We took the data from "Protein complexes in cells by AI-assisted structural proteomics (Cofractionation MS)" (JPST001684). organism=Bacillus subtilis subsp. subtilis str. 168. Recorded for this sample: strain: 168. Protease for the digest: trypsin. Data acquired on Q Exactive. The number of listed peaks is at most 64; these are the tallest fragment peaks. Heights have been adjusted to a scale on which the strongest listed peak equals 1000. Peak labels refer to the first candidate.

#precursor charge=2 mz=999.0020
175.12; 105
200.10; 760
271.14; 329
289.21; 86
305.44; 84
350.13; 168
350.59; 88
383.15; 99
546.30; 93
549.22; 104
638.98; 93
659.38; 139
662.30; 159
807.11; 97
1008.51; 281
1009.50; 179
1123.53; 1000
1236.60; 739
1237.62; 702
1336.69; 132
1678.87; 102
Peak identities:
  175.12 y1 +R
  546.30 y6
  659.38 y7 +L
  1008.51 y10 +GYE
  1123.53 y11 +N[+0.9840]
  1236.60 y12 +L
  200.10 b2 +AQ
  271.14 b3 +A
  662.30 b6 +YDL
  350.13 internal-AYD
Best hit: AQAYDLVLN[+0.9840]GYELGGGSIR, probability 40%